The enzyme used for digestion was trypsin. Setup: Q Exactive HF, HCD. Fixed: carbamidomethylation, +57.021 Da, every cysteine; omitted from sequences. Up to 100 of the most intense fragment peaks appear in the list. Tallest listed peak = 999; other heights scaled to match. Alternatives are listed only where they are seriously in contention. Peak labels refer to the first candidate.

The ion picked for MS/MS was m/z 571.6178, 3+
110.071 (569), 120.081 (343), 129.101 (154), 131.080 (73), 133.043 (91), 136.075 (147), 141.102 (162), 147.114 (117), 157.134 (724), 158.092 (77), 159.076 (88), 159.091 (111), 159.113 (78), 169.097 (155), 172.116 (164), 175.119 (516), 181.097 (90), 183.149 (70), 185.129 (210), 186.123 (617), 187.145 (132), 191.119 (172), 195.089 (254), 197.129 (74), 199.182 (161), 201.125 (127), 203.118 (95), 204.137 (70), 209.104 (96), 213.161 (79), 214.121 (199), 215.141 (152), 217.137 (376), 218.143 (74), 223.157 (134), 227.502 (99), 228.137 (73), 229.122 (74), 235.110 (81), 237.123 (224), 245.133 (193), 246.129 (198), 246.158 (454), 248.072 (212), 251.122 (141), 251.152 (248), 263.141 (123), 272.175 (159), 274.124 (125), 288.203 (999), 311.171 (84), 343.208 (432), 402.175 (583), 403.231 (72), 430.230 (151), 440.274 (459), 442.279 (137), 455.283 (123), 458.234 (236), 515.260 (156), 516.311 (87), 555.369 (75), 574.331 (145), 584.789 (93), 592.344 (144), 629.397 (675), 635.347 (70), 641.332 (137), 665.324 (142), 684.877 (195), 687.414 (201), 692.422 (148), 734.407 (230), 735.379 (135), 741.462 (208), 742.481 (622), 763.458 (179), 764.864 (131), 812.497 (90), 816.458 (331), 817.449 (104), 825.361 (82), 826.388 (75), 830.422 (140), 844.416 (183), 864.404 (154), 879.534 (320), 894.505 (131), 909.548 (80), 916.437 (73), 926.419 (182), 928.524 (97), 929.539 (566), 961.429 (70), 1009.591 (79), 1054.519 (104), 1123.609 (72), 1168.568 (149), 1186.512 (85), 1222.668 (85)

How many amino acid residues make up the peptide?
Peptide length = 15 residues.

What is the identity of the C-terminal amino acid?
Arginine [R].

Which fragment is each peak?
175.12 -> y1, 246.16 -> y2, 343.21 -> y3, 442.28 -> y4, 555.37 -> y5, 692.42 -> y6, 763.46 -> y7, 894.51 -> y8, 1054.52 -> y9, 1168.57 -> y10, 584.79 -> y10^2+, 641.33 -> y11^2+, 764.86 -> y13^2+, 185.13 -> b2, 158.09 -> y1-17, 157.13 -> a2, 110.07 -> Imm-H, 133.04 -> Imm-C(cam)

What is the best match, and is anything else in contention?
AISCLNCMAHLVPAR
Estimated probability: 99%